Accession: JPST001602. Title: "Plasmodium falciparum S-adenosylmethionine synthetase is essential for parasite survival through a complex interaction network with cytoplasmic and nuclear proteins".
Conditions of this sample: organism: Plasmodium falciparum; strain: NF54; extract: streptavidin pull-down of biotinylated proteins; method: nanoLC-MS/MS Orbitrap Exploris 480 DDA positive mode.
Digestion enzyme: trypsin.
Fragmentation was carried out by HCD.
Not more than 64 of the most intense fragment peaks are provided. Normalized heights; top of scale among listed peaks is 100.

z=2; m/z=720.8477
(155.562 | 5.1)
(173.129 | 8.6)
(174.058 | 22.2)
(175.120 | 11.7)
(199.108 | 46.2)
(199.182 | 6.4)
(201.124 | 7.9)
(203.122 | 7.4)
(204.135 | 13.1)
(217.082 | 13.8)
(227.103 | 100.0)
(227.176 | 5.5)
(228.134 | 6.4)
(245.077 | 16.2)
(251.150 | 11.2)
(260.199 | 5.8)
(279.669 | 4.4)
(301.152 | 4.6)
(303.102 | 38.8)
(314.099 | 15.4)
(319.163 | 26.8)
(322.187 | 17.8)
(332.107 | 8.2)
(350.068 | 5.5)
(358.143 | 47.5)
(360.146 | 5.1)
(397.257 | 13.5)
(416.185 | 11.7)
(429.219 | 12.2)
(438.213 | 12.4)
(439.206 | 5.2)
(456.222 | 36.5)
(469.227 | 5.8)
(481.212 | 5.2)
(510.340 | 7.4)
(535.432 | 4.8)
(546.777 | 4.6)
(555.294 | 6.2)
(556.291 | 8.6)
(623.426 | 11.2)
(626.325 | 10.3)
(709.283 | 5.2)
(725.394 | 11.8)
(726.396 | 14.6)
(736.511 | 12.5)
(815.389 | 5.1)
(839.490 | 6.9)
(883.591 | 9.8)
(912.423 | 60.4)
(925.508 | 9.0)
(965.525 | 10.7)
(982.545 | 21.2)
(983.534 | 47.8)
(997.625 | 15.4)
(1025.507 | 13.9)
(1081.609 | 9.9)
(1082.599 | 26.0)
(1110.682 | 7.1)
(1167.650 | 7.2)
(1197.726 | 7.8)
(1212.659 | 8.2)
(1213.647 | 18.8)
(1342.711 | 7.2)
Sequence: [+42.0106]-MEILPAGYSDFR (confidence 99%)
PTMs: acetylation on the N-terminus
Formula: C65H97N15O20S
Precursor mass error: +3.7 ppm
Observed mass: 1439.681 Da
Interpreted peaks: b1+ = 174.058; y1+ = 175.120; b2+ = 303.102; y2+ = 322.187; b3+ = 416.185; b5+ = 626.325; y8+ = 912.423; y9+ = 1025.507
Likely also present: DESLNFLLIHLK (2+, m/z 721.41): b2+ = 245.077; y2+ = 260.199; b3+ = 332.107; y3+ = 397.257; y4+ = 510.340; y5+ = 623.426; y6+ = 736.511; y8+ = 997.625